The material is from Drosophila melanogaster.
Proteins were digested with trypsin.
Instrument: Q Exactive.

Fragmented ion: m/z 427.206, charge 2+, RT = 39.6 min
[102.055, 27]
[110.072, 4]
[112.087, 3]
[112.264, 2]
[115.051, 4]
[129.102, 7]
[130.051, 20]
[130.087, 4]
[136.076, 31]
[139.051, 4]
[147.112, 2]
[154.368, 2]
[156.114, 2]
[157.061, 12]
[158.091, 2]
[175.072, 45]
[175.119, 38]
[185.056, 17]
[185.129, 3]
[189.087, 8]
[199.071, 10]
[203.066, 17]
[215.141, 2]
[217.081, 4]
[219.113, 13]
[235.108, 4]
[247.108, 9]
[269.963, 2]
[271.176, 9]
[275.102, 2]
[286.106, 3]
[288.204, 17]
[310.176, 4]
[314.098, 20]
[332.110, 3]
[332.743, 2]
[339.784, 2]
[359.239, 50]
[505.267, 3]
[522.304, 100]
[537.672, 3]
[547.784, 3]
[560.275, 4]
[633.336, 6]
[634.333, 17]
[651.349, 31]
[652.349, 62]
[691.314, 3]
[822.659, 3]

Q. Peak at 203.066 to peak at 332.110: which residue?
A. The step is 129.044; glutamate (E) has residue mass 129.043 and matches it.

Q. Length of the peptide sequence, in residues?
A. It has 7 residues.

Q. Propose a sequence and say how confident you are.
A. DSEYALR
Match confidence: confident, 99%

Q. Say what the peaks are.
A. 175.119 (y1), 288.204 (y2), 359.239 (y3), 522.304 (y4), 651.349 (y5), 203.066 (b2), 332.110 (b3), 158.091 (y1-NH3), 271.176 (y2-NH3), 633.336 (y5-H2O), 185.056 (b2-H2O), 314.098 (b3-H2O), 175.072 (a2), 185.129 (internal AL), 189.087 (internal SE-CO), 199.071 (internal SE-H2O), 217.081 (internal SE), 235.108 (internal YA), 102.055 (Imm-E), 112.087 (Imm-R-NH3), 136.076 (Imm-Y)

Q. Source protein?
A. Male fertility factor kl3 (kl-3, A8Y5B7), residues 1813 to 1819.

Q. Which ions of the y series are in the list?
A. y1, y2, y3, y4 and y5.

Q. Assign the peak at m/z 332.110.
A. The signal at m/z 332.110 corresponds to b3, namely the first 3 residues (DSE), charge 1+.

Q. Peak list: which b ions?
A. b2 and b3.